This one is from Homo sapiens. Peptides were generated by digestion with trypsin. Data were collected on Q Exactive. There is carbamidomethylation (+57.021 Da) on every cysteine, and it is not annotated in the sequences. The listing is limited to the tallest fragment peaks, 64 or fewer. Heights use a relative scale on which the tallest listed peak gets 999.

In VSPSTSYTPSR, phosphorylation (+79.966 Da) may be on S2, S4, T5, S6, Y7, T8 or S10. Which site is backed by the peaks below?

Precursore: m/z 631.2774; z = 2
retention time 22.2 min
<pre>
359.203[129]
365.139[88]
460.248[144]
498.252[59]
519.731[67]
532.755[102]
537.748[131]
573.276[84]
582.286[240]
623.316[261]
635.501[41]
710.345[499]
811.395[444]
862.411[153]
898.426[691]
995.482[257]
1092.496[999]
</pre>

Modification site S2, peptide VS[Phospho]PSTSYTPSR. The ions y9^2 at 498.252, y8 at 898.426 and y9 at 995.482 fit S2 and not S4. Supporting ion data: y7 at 811.395, y8 at 898.426 and y9 at 995.482. Fit: S2, not T5. ion(s): y6 at 710.345, y7 at 811.395 and y8 at 898.426 | fits: S2 | does not fit: S6.

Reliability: almost certain, 99%
Labelled peaks:
359.203: y3
460.248: y4
498.252: y9^2
532.755: y10-98^2
582.286: parent-98^2
623.316: y5
710.345: y6
811.395: y7
898.426: y8
995.482: y9